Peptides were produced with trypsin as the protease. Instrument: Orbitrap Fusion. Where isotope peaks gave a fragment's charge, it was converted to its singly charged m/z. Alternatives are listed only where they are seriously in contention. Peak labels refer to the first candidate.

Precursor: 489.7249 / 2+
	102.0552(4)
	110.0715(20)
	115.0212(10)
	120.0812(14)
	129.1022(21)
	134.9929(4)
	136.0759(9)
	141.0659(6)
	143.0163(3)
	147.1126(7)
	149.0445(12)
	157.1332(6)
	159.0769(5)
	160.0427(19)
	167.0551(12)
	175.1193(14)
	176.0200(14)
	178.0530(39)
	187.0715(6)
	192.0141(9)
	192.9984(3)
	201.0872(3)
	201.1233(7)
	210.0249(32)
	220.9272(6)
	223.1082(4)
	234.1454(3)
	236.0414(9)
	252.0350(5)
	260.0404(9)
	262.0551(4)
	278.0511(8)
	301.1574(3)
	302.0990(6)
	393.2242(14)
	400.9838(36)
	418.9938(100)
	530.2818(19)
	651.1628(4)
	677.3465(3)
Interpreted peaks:
m/z 175.1193: y1
m/z 393.2242: y3
m/z 530.2818: y4
m/z 677.3465: y5
m/z 187.0715: b2
m/z 302.0990: b3
m/z 159.0769: a2
m/z 110.0715: imm. H
m/z 120.0812: imm. F
Ranked matches:
  ADDFHFAR: 99%
Modified residues: none
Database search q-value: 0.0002
Order taken from the database: A1-D2, F6-A7